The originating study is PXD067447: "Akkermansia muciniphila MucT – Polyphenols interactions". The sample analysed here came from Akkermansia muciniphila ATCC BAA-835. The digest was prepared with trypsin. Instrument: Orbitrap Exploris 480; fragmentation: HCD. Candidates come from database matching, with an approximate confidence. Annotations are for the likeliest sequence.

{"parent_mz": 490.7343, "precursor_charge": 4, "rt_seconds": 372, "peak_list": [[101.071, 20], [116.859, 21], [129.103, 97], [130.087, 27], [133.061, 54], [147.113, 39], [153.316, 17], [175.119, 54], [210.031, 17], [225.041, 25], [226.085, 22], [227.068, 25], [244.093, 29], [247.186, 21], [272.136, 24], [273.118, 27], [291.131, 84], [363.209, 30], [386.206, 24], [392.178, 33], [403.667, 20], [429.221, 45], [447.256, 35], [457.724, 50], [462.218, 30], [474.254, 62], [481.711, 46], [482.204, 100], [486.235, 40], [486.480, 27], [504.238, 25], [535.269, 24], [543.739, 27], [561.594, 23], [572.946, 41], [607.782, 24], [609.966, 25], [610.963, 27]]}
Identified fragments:
- y1 +K, 147.113
- y4 +DQN, 504.238
- y14^3, 572.946
- b2 +DQ, 244.093
- b4 +NK, 486.235
- b9^2, 543.739
- b10^2 +Q, 607.782
- y1-H2O, 129.103
- y1-NH3, 130.087
- b2-H2O, 226.085
- b2-NH3, 227.068
- precursor-NH3^4, 486.480
- immonium Q, 101.071
Rank 1: DQNKDQNKDQNKDQNK
Confidence: 90%
Lower-ranked matches: none in contention
Mods: none
Molecular formula: C76H126N28O33
Theoretical neutral mass: 1958.9042 Da
Precursor error: +2.0 ppm
Explained intensity: 33%
From protein: von Willebrand factor type A (Amuc_1777, B2UMN9)
Species: Akkermansia muciniphila
Measured neutral mass: 1958.908 Da
Order taken from the database: D1-Q2, N3-K4, D5-D9, N11-K12, D13-N15